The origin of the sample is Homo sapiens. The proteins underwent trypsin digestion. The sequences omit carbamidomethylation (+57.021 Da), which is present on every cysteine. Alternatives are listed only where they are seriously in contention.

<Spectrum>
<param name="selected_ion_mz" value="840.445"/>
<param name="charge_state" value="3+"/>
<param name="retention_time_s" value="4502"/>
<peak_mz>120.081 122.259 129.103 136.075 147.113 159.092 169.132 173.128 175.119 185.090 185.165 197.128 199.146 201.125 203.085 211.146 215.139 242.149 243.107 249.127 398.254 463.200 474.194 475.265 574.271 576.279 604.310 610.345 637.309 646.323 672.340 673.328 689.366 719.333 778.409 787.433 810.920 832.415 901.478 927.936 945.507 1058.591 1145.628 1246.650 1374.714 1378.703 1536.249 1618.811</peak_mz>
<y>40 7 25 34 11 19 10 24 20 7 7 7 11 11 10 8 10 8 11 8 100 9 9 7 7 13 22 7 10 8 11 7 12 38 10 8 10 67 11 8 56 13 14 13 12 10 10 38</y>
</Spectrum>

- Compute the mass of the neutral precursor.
  2518.313 Da, found by subtracting 1.00728 from the m/z and multiplying the difference by 3.

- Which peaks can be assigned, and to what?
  {"y8+": 832.415, "y9+": 945.507, "y7+": 719.333, "y16+": 1618.811, "imm(Y)": 136.075, "int. SI-CO": 173.128, "y6+": 604.310, "y1+": 175.119, "y11+": 1145.628, "y12+": 1246.650, "b5+": 576.279, "y10+": 1058.591, "b6+": 689.366, "b13+": 1374.714, "int. SI": 201.125, "b6-NH3+": 672.340, "int. VP-CO": 169.132, "b2-H2O+": 203.085, "b4+": 463.200, "int. QI": 242.149, "y5+": 475.265, "int. VP": 197.128}

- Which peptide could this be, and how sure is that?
  GYNQILIVPM(+15.99)GATSILIDEAAASR (prob. 99%)

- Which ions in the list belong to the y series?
  y1, y5, y6, y7, y8, y9, y10, y11, y12 and y16.

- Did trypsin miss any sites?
  No, none.

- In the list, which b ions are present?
  b4, b5, b6 and b13.